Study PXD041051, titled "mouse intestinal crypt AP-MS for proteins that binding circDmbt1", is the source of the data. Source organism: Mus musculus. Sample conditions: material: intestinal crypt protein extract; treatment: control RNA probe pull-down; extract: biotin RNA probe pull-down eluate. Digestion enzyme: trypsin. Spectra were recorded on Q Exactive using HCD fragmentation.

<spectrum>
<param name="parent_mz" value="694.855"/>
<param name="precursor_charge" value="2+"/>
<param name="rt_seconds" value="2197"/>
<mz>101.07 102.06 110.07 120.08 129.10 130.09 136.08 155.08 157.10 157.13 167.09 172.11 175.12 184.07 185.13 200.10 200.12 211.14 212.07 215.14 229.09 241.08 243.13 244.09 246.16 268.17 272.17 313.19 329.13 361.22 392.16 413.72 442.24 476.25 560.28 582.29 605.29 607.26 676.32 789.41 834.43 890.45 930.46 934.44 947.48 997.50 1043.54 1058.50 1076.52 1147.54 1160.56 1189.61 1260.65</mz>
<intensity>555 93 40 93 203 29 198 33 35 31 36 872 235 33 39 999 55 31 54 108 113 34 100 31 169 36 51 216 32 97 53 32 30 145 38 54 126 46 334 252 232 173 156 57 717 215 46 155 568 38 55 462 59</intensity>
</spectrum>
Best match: [Carbamidomethyl]-AALEGTLAETEAR, 0.80
Peak labels:
175.12  y1 +R
246.16  y2 +A
476.25  y4 +TE
605.29  y5 +E
676.32  y6 +A
789.41  y7 +L
890.45  y8 +T
947.48  y9 +G
1076.52  y10 +E
1189.61  y11 +L
1260.65  y12 +A
200.10  b2 +[Carbamidomethyl]-AA
313.19  b3 +L
930.46  y9-17
1058.50  y10-18
582.29  b6-18
101.07  a1
172.11  a2
157.13  int AL-28
185.13  int AL
215.14  int TL
243.13  int LE
102.06  imm(E)